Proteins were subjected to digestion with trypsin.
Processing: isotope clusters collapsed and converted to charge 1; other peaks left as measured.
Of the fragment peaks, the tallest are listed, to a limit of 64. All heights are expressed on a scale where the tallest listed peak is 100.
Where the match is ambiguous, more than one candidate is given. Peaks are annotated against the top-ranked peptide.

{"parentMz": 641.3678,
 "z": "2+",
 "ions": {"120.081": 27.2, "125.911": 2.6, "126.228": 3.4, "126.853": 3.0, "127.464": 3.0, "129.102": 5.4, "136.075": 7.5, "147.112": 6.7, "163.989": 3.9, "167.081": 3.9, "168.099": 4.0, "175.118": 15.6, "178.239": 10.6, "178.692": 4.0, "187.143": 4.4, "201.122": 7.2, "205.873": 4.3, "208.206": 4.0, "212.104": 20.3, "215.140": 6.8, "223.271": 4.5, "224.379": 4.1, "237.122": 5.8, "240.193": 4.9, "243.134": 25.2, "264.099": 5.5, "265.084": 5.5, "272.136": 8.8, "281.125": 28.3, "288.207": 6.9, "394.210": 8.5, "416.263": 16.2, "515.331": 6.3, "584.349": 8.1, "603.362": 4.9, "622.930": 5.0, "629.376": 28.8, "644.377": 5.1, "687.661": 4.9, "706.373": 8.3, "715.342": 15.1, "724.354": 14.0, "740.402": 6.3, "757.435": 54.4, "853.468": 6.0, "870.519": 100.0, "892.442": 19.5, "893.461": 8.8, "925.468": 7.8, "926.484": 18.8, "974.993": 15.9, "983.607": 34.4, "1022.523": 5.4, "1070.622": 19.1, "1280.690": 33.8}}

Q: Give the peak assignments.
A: [(870.52, "y8"), (757.44, "y7"), (983.61, "y9"), (629.38, "y6"), (281.13, "b3-H2O"), (212.10, "b2"), (416.26, "y4"), (175.12, "y1"), (394.21, "b4-H2O"), (584.35, "y11++"), (201.12, "SI internal"), (288.21, "y2"), (515.33, "y5"), (740.40, "y7-NH3")]

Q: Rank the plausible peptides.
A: NPSILQNVGAIR
How sure: 0.99

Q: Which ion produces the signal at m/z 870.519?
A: m/z: 870.519 | Ion: y8 | Description: the last 8 residues (LQNVGAIR), charge 1+